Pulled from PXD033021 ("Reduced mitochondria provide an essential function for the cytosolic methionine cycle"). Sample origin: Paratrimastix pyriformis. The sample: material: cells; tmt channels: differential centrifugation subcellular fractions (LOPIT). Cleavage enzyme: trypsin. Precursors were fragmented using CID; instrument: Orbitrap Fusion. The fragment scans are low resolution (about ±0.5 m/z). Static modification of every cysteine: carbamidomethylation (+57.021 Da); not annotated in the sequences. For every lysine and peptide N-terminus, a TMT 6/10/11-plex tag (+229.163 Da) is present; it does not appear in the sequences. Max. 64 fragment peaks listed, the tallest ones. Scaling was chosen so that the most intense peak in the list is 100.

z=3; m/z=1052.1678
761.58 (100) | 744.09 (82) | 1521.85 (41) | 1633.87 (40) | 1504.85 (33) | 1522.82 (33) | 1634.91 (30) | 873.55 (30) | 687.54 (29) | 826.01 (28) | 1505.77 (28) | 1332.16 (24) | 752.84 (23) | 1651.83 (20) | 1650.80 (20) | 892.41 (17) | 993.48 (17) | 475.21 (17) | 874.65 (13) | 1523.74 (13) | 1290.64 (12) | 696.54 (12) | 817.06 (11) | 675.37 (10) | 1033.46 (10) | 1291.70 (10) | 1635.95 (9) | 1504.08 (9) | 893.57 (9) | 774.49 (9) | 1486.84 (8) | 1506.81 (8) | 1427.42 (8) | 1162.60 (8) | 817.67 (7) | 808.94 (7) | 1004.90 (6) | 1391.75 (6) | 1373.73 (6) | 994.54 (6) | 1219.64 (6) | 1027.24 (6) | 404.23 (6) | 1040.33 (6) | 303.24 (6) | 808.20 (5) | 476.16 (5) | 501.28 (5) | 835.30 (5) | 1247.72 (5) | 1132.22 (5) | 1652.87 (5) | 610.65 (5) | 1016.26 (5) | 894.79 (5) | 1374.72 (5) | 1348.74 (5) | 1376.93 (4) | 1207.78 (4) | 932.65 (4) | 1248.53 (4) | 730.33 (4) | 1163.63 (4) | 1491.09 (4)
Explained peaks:
303.24	y3 +GAR
404.23	y4 +T
475.21	y5 +A
835.30	y8 +CTV
892.41	y9 +G
993.48	y10 +T
1207.78	y12 +TL
1521.85	y15 +PGC
761.58	y15^2
1650.80	y16 +E
826.01	y16^2
774.49	b5
873.55	b6 +V
1033.46	b7 +C
1162.60	b8 +E
1219.64	b9 +G
1290.64	b10 +A
1391.75	b11 +T
696.54	b11^2
1504.85	b12 +I
1633.87	b13 +E
1132.22	b19^2
817.06	y16-H2O^2
1373.73	b11-H2O
1486.84	b12-H2O
675.37	y7 or b4
476.16	y5 M+1
874.65	b6 M+1
893.57	y9 M+1
994.54	y10 M+1
1163.63	b8 M+1
1291.70	b10 M+1
1374.72	b11-H2O M+1
1505.77	b12 M+1
1522.82	y15 M+1
1634.91	b13 M+1
1651.83	y16 M+1
Candidates, best first:
#1 IDGCVVCEGATIEPGCTLTGCTVATGAR | firm
Mods: only the fixed ones
Molecular formula: C125[13C]4H217N36[15N]O46S4
Mass error: +1.6 ppm
Matched intensity: 68%
Backbone bonds with an ion: 16 of 27
Observed mass: 3153.482 Da
Residues the ladder does not order: I1-V5, P14-C16, T17-L18, C21-V23, G26-R28